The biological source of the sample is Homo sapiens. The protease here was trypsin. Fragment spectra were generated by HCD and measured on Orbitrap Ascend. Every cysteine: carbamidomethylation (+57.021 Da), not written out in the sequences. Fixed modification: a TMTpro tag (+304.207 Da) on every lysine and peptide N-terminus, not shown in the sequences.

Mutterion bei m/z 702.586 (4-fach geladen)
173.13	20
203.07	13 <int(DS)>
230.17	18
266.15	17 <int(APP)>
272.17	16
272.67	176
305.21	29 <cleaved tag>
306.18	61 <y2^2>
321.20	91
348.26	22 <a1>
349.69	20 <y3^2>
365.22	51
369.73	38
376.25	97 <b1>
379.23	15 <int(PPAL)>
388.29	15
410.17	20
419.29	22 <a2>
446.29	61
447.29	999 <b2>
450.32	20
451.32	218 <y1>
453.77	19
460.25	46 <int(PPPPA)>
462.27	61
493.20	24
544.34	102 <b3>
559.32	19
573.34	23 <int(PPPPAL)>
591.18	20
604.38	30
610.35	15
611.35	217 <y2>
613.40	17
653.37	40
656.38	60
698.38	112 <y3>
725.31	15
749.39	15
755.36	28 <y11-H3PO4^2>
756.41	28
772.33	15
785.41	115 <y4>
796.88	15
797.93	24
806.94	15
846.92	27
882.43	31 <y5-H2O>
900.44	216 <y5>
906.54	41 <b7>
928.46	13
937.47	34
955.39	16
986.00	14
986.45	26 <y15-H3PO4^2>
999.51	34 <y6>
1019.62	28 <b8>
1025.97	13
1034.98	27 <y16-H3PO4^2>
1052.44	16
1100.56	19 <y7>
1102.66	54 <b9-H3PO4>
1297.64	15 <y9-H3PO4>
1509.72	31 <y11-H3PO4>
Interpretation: AAPPPPALT(ph)PDS(ph)QTVDSSCK 95%
Modifications: phosphorylation on T9 and phosphorylation on S12
Calculated monoisotopic mass: 2806.3147 Da
Intensity explained: 71%
Protein's organism: Homo sapiens